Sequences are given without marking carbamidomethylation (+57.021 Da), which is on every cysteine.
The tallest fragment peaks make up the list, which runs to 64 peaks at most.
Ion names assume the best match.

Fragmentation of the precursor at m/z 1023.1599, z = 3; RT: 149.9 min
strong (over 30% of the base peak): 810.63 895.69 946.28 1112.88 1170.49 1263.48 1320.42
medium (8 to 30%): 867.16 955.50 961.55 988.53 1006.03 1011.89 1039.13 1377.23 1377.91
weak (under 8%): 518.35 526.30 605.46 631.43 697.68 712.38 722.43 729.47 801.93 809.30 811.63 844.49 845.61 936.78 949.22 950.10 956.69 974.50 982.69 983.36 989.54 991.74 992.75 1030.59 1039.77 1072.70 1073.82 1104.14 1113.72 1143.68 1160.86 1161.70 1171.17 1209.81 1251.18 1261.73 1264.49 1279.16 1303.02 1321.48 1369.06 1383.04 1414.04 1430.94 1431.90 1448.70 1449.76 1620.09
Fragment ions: 810.63 = y(14)++, 1170.49 = y(20)++, 946.28 = y(17)++, 1263.48 = y(21)++, 895.69 = y(16)++, 1320.42 = y(22)++, 1112.88 = y(19)++, 961.55 = y(24)+++, 955.50 = y(24)-H2O+++ or y(24)-NH3+++, 1377.23 = y(23)++, 1039.13 = y(18)++, 867.16 = y(15)++, 845.61 = y(7), 1448.70 = b(12), 1072.70 = y(9), 844.49 = b(7), 631.43 = y(5), 518.35 = y(4), 729.47 = b(6), 1449.76 = b(12) 13C, 1073.82 = y(9) 13C
Match: DAQNNWDFWTGLPEALHQVTILMSDR(+10)
Est. probability: 99%
Modified residues: a heavy SILAC label on R26; Chemical formula: C130[13C]6H201N33[15N]4O42S; Calculated monoisotopic mass: 3066.4533 Da; Intensity explained: 68%; Measured neutral mass: 3066.458 Da

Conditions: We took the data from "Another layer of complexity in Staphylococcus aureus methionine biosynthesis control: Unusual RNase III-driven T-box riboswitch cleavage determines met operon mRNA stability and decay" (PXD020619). Source organism: Staphylococcus aureus subsp. aureus str. Newman. Cleavage enzyme: trypsin. Note that fragmentation was by CID. The fragment scans are low resolution (about ±0.5 m/z).